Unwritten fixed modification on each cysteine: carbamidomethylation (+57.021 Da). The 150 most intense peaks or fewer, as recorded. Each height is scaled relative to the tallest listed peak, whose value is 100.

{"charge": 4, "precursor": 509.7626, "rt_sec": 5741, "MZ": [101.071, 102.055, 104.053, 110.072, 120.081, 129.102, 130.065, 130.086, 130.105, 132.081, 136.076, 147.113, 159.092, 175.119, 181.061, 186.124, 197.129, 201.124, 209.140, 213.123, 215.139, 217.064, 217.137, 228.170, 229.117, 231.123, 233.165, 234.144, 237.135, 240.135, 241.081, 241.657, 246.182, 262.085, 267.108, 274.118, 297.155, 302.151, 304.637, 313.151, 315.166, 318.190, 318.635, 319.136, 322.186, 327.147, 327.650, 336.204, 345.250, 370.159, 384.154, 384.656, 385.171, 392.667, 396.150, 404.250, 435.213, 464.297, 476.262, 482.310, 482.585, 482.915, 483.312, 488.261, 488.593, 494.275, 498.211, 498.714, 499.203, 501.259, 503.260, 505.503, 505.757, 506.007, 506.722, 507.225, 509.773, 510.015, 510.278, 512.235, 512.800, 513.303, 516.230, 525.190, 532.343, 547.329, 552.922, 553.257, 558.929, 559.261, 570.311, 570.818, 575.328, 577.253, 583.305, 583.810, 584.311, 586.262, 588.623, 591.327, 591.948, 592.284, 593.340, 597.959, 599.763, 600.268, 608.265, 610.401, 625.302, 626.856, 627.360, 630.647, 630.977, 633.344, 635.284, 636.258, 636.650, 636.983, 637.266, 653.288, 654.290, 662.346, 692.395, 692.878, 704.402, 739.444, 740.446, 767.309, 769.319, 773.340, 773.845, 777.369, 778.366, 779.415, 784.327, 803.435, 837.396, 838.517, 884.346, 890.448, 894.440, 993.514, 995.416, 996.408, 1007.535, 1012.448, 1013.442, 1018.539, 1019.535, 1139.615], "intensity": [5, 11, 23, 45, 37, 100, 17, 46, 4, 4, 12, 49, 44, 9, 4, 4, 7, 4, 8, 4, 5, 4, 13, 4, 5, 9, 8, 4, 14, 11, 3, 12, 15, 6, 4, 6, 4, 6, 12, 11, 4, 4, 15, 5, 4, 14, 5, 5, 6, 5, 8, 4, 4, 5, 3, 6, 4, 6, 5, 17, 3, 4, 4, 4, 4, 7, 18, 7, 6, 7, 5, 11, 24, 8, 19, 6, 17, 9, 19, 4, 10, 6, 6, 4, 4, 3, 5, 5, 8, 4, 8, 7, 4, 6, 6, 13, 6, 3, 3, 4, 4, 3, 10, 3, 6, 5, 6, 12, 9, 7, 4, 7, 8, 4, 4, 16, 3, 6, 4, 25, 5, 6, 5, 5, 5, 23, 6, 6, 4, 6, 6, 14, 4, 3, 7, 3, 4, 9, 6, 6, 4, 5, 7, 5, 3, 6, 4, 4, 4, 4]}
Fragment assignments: 147.113 -> y1 +K, 246.182 -> y2 +V, 345.250 -> y3 +V, 482.310 -> y4 +H, 241.657 -> y4++, 610.401 -> y5 +K, 739.444 -> y6 +E, 838.517 -> y7 +V, 512.800 -> y8++ +W, 1139.615 -> y9 +D, 570.311 -> y9++, 626.856 -> y10++ +I, 636.650 -> y15+++, 516.230 -> b4, 653.288 -> b5 +H, 327.147 -> b5++, 784.327 -> b6 +M, 392.667 -> b6++, 1012.448 -> b8 +ID, 506.722 -> b8++, 599.763 -> b9++ +W, 630.647 -> b15+++, 129.102 -> y1-H2O, 130.086 -> y1-NH3, 228.170 -> y2-H2O, 464.297 -> y4-H2O, 240.135 -> b2-H2O, 370.159 -> b3-NH3, 498.211 -> b4-H2O, 499.203 -> b4-NH3, 635.284 -> b5-H2O, 636.258 -> b5-NH3, 318.635 -> b5-NH3++, 767.309 -> b6-NH3, 384.154 -> b6-NH3++, 995.416 -> b8-NH3, 837.396 -> b13-H2O++, 505.503 -> precursor-NH3++++, 201.124 -> internal ID-CO, 209.140 -> internal HV-CO, 229.117 -> internal ID, 237.135 -> internal HV, 267.108 -> internal EH, 336.204 -> internal HVV, 396.150 -> internal EEH, 494.275 -> internal VEKH, 525.190 -> internal EEEH, 102.055 -> Imm-E, 104.053 -> Imm-M, 110.072 -> Imm-H, 159.092 -> Imm-W, 130.105 -> y1-H2O 13C, 319.136 -> b5-NH3++ 13C, 327.650 -> b5++ 13C, 384.656 -> b6-NH3++ 13C, 483.312 -> y4 13C, 505.757 -> precursor-NH3++++ 13C, 506.007 -> precursor-NH3++++ 13C2, 507.225 -> b8++ 13C, 513.303 -> y8++ 13C, 570.818 -> y9++ 13C, 600.268 -> b9++ 13C, 627.360 -> y10++ 13C, 630.977 -> b15+++ 13C, 636.983 -> y15+++ 13C, 637.266 -> b5-NH3 13C, 654.290 -> b5 13C, 740.446 -> y6 13C
Ranked matches:
1. KEEEHMIDWVEKHVVK (firm, 99%)
PTMs: none
Chemical formula: C91H142N24O27S
Theoretical neutral mass: 2035.0197 Da
Share of listed intensity explained: 61%
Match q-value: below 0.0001
Protein's organism: Mus musculus
Precursor neutral mass: 2035.021 Da
Residues the ladder does not order: none

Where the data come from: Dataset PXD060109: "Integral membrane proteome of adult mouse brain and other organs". The sample material stems from Mus musculus. Recorded for this sample: genotype: wild type; material: heart; extract: integral membrane fraction (carbonate-extracted); time: adult. Digestion of the proteins employed trypsin.